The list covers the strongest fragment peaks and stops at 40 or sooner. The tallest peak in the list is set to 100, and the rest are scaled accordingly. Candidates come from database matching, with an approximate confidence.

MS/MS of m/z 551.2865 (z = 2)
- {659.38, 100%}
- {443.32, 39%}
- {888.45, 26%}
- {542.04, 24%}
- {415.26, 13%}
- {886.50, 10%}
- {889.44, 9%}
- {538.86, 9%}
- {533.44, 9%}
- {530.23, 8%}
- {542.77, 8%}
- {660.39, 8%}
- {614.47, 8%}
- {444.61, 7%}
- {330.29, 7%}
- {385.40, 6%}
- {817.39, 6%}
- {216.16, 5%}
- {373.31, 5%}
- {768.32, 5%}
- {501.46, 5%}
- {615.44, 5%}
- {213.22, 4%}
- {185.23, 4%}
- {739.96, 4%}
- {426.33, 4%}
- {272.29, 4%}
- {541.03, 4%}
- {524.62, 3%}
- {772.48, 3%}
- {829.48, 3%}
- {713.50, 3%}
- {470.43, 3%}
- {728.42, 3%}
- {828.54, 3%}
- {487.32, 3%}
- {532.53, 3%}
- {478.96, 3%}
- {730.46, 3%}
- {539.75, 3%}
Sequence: SQNIPSTQAR (0.80); alternatively VIASDNGATPR isolated at M+1 (0.10)
The evidence is split between these peptides.
Labelled peaks (top candidate):
- {659.38, 100%} = y6
- {443.32, 39%} = b4
- {888.45, 26%} = ?
- {542.04, 24%} = prec-H2O²⁺
- {415.26, 13%} = a4
- {886.50, 10%} = y8
- {889.44, 9%} = ?
- {538.86, 9%} = ?
- {533.44, 9%} = ?
- {530.23, 8%} = ?
- {542.77, 8%} = ?
- {660.39, 8%} = y6 13C
- {614.47, 8%} = ?
- {444.61, 7%} = ?
- {330.29, 7%} = ?
- {385.40, 6%} = ?
- {817.39, 6%} = ?
- {216.16, 5%} = b2
- {373.31, 5%} = ?
- {768.32, 5%} = ?
- {501.46, 5%} = ?
- {615.44, 5%} = ?
- {213.22, 4%} = ?
- {185.23, 4%} = ?
- {739.96, 4%} = ?
- {426.33, 4%} = b4-NH3
- {272.29, 4%} = ?
- {541.03, 4%} = ?
- {524.62, 3%} = ?
- {772.48, 3%} = y7
- {829.48, 3%} = ?
- {713.50, 3%} = ?
- {470.43, 3%} = ?
- {728.42, 3%} = b7
- {828.54, 3%} = a8
- {487.32, 3%} = ?
- {532.53, 3%} = ?
- {478.96, 3%} = ?
- {730.46, 3%} = ?
- {539.75, 3%} = ?

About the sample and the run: In terms of species, the sample is from Magallana gigas. Proteolysis: trypsin. Low-resolution MS/MS; allow 0.5 m/z on fragment masses.